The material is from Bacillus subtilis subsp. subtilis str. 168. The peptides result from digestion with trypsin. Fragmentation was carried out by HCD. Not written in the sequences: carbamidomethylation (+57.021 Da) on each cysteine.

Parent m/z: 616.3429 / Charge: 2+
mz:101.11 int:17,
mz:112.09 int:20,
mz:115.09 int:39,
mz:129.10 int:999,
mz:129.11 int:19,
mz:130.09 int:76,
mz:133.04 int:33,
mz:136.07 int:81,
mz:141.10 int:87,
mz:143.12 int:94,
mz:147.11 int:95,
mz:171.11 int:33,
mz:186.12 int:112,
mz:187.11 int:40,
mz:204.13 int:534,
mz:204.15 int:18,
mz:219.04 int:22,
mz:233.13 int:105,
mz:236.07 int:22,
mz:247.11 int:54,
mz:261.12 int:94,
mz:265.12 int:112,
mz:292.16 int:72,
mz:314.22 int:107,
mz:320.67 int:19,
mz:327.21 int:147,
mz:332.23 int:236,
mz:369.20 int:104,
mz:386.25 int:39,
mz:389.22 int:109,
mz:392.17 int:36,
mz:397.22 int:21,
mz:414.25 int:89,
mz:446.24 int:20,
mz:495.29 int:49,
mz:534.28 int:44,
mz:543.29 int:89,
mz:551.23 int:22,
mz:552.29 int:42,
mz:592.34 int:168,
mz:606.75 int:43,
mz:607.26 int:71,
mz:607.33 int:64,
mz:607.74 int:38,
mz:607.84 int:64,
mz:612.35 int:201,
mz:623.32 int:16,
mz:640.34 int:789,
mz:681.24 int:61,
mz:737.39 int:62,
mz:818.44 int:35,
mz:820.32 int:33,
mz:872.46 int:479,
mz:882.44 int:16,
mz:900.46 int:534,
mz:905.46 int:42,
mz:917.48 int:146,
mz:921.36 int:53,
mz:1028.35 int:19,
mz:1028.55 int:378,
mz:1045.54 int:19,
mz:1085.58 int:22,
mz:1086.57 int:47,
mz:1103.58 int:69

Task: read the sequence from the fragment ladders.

The precursor ion at m/z 616.3429 carries charge 2+, so its neutral mass is 1230.671 Da.

Beginning at water plus a proton (19.018), read the y ions from the C-terminus:
y1 147.11: +128.09 = K
y2 204.13: +57.02 = G
y3 332.23: +128.10 = K
y4 495.29: +163.06 = Y
y5 592.34: +97.05 = P
y7 818.44: +226.10 = a gap (could be E + P, in either order)
y8 905.46: +87.02 = S
Delta mass, final y ion to intact peptide (MH+): 326.22 = a gap that this step does not resolve

Stepping through the b ions from the N-terminus, beginning from a proton (1.007):
b2 171.11: +170.10 = a gap (could be A + V, or G + L/I, in either order)
b3 327.21: +156.10 = R
b4 414.25: +87.04 = S
b6 640.34: +226.09 = a gap (could be E + P, in either order)
b7 737.39: +97.05 = P
b8 900.46: +163.07 = Y
b9 1028.55: +128.09 = K
b10 1085.58: +57.03 = G
Last b ion to whole peptide (MH+, less water): 128.09 = K

Reading, N- to C-terminus: [170.10]RS[226.09]PYKGK (unresolved stretches are given as masses).

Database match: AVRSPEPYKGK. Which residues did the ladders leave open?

Gap 170.10 -> AV (170.106)
Gap 226.09 -> PE (226.095)
Its calculated mass is 1230.672 Da, and the precursor gives 1230.671.

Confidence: 0.99
Identified fragments:
y1: 147.11
y2: 204.13
y3: 332.23
y4: 495.29
y5: 592.34
y7: 818.44
y8: 905.46
b2: 171.11
b3: 327.21
b4: 414.25
b6: 640.34
b6 2+: 320.67
b7: 737.39
b7 2+: 369.20
b8: 900.46
b9: 1028.55
b10: 1085.58
b10 2+: 543.29
y1-H2O: 129.10
y1-NH3: 130.09
y2-H2O: 186.12
y2-NH3: 187.11
y3-H2O: 314.22
b4-NH3: 397.22
b6-NH3: 623.32
b8-H2O: 882.44
b10-H2O 2+: 534.28
a2: 143.12
a4: 386.25
a6: 612.35
a8: 872.46
PY-CO internal: 233.13
PY internal: 261.12
YK internal: 292.16
PYK internal: 389.22
imm(K): 101.11
imm(R-NH3): 112.09
imm(Y): 136.07